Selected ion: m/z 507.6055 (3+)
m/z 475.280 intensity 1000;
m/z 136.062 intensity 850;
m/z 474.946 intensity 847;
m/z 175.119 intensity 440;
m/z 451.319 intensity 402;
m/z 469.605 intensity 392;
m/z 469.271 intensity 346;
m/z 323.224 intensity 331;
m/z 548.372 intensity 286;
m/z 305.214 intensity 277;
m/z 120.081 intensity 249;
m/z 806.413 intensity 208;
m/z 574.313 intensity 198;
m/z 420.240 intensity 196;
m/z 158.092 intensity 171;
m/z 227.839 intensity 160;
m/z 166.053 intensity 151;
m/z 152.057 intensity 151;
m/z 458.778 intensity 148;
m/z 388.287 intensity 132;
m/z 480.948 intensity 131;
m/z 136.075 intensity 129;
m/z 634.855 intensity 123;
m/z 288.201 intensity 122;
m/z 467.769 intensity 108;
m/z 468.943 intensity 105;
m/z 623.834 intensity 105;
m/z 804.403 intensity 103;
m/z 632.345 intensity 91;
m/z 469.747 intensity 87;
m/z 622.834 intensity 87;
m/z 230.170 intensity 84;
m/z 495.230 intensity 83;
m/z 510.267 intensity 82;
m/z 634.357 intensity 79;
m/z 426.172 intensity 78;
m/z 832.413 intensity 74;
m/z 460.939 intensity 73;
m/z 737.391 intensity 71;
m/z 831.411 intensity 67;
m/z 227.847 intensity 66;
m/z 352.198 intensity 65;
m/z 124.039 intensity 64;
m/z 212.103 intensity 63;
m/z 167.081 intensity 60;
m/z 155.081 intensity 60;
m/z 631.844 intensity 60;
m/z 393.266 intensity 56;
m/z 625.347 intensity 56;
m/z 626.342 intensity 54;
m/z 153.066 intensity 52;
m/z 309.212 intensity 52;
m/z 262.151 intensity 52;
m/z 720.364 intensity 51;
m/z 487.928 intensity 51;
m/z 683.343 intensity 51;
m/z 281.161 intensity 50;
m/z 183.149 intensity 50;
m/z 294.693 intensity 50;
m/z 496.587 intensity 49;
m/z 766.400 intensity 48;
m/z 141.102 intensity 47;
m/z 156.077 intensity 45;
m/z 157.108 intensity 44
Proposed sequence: [TMTpro]-RRS[Phospho]NLFTSR
Assignment confidence: tentative, 50%
Next best: [TMTpro]-RRS[Phospho]NIFTSR - tentative, 50%
Leucine and isoleucine cannot be told apart here.
Fragment matches (top candidate): 120.081 = immonium F, 157.108 = y1-H2O, 158.092 = y1-NH3, 175.119 = y1, 262.151 = y2, 305.214 = tag ion, 309.212 = b2++, 474.946 = prec-H3PO4+++, 475.280 = prec-H3PO4+++ M+1, 510.267 = y4, 720.364 = y6-NH3, 737.391 = y6, 766.400 = b3-H2O, 806.413 = y7-H3PO4

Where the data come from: The origin of the sample is Homo sapiens. The sample: method: TMTpro 18-plex, Orbitrap HCD MS2. Protease for the digest: trypsin. The technique used to fragment the peptides was HCD.